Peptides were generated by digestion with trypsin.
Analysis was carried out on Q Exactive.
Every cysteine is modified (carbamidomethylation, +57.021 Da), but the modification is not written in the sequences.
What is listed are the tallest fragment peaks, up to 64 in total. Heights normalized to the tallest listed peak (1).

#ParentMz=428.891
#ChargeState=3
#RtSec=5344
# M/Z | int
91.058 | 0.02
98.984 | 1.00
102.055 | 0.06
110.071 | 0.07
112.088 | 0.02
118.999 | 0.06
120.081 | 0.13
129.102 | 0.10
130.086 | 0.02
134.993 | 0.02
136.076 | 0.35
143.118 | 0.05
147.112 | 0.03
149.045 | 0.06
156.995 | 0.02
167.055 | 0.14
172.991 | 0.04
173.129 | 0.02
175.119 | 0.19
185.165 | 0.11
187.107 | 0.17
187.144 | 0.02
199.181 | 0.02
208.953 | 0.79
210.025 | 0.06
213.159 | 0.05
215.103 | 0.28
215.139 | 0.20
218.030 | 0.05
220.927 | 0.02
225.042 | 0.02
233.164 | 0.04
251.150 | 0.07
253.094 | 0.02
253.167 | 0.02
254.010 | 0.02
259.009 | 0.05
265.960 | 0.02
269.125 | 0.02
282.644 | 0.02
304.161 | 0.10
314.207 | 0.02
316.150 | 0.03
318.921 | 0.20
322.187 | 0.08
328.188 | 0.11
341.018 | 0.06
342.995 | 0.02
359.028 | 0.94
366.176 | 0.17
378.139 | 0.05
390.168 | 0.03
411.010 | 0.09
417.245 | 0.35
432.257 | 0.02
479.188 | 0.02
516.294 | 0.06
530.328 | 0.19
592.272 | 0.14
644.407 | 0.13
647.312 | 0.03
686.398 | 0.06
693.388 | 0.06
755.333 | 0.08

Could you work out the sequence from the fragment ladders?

The precursor, m/z 428.891 with charge state 3+, has neutral mass 1283.651 Da.

Take water plus a proton (19.018) as the start and read the y series from the C-terminus:
y1 175.119: +156.101 = R
y2 304.161: +129.042 = E
y3 417.245: +113.084 = L/I
y4 530.328: +113.083 = L/I
y5 693.388: +163.060 = Y
Last y -> MH+ (whole peptide): 591.27 = a gap (residues unknown)

The b series goes from the N-terminus, and its starting value is a proton (1.007):
b2 251.150: +250.143 = a gap that could be H + L/I
b3 366.176: +115.026 = D
b5 592.272: +226.096 = a gap that could be E + P
b6 755.333: +163.061 = Y

That gives [gap 250.143]D[gap 226.096]YLLER; these steps do not settle the rest. Mass does not tell L from I, so L stands for either.

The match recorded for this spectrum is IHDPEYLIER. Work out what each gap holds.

250.143: IH, 250.143 by calculation
226.096: PE, 226.095 by calculation
Its calculated mass is 1283.651 Da, and the precursor gives 1283.651.

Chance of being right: 0.99
Assigned peaks: {"102.055": "Imm-E", "110.071": "Imm-H", "112.088": "Imm-R-NH3", "136.076": "Imm-Y", "175.119": "y1", "251.150": "b2", "304.161": "y2", "366.176": "b3", "390.168": "PEY internal", "417.245": "y3", "479.188": "HDPE internal", "530.328": "y4", "592.272": "b5", "693.388": "y5", "755.333": "b6"}